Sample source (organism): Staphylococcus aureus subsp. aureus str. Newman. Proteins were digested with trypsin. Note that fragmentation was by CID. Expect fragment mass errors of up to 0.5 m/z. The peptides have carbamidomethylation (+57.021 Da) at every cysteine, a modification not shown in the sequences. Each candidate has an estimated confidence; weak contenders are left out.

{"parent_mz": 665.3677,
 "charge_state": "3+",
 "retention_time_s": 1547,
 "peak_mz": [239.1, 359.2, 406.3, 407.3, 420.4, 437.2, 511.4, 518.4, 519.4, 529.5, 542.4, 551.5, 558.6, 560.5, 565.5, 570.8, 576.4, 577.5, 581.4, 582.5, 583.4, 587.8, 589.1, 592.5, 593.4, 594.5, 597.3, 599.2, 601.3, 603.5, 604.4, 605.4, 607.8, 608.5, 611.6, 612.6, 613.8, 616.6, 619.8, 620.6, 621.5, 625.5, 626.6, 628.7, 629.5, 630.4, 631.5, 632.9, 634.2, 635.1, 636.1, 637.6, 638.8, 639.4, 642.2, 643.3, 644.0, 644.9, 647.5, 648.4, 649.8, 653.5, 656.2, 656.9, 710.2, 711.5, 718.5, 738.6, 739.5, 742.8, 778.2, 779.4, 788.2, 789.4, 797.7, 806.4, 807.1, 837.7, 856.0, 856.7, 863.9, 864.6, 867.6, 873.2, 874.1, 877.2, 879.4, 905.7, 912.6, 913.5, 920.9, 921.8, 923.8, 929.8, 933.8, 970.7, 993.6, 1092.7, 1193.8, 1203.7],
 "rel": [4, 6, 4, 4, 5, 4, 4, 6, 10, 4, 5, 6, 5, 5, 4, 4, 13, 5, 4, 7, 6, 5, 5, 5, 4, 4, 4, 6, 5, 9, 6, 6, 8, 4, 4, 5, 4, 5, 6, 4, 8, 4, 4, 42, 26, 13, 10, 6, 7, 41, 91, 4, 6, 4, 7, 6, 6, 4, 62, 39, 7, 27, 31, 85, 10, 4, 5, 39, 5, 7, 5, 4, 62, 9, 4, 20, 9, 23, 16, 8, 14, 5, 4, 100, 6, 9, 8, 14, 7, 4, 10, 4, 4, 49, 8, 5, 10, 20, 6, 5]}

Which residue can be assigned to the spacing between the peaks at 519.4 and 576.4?
Difference 57.0, in line with glycine (G) (residue mass 57.0).

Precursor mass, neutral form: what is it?
That works out to 1993.081 Da: (m/z − 1.00728) × 3.

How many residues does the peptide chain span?
19 amino acid residues.

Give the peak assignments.
- 581.4: y5
- 718.5: y6
- 628.7: y12^2
- 710.2: y13^2
- 738.6: y14^2
- 788.2: y15^2
- 837.7: y16^2
- 873.2: y17^2
- 929.8: y18^2
- 420.4: b4
- 519.4: b5
- 576.4: b6
- 603.5: b12^2
- 807.1: b16^2
- 993.6: b10-H2O
- 863.9: b17^2 or y17-H2O^2
- 920.9: b18^2 or y18-H2O^2
- 577.5: b6+i

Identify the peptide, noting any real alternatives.
K(+8.01)IAVVGYGSQGHAHAQNLK(+8.01)
Conf.: firm

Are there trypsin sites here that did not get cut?
Count: 0.

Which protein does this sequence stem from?
Ketol-acid reductoisomerase (NADP(+)) (ilvC, A6QIQ2), residues 19 to 37.

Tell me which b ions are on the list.
b4, b5, b6, b12 and b16.

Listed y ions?
y5, y6, y12, y13, y14, y15, y16, y17 and y18.